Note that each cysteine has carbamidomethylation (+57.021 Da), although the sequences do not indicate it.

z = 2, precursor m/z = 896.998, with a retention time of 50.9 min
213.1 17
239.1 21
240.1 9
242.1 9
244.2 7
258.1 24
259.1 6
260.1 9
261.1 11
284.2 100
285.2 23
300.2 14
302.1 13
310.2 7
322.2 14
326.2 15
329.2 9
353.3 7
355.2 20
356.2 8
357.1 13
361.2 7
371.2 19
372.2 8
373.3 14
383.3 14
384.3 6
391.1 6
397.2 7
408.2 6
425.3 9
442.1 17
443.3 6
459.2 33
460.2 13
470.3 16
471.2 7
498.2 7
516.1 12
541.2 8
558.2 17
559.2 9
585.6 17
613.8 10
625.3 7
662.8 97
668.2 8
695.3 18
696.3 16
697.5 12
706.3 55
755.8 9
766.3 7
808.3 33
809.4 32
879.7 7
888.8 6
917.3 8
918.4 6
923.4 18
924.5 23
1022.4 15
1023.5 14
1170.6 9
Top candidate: GLLVSPGFVDLHVHFR
How sure: near certain
Backbone bonds with an ion: 11 of 15; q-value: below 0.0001; Source protein: Dihydroorotase (pyrC, P25995); Protein positions: 48-63; Organism: Bacillus subtilis
Labelled peaks: 284.2 [b3], 322.2 [y2], 355.2 [a4], 383.3 [b4], 442.1 [y3-NH3], 443.3 [y3-NH3 isotope], 459.2 [y3], 460.2 [y3 isotope], 470.3 [b5], 541.2 [y4-NH3], 558.2 [y4], 613.8 [y10 2+], 662.8 [y11 2+], 695.3 [y5], 706.3 [y12 2+], 808.3 [y6], 923.4 [y7], 1022.4 [y8]

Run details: Taxon: Bacillus subtilis subsp. subtilis NCIB 3610 = ATCC 6051 = DSM 10. Recorded for this sample: strain: NCIB 3610; material: pellicle biofilm cells; time: 28 h. The proteins underwent trypsin digestion. The fragments were produced by HCD. The fragment scans are low resolution (about ±0.5 m/z).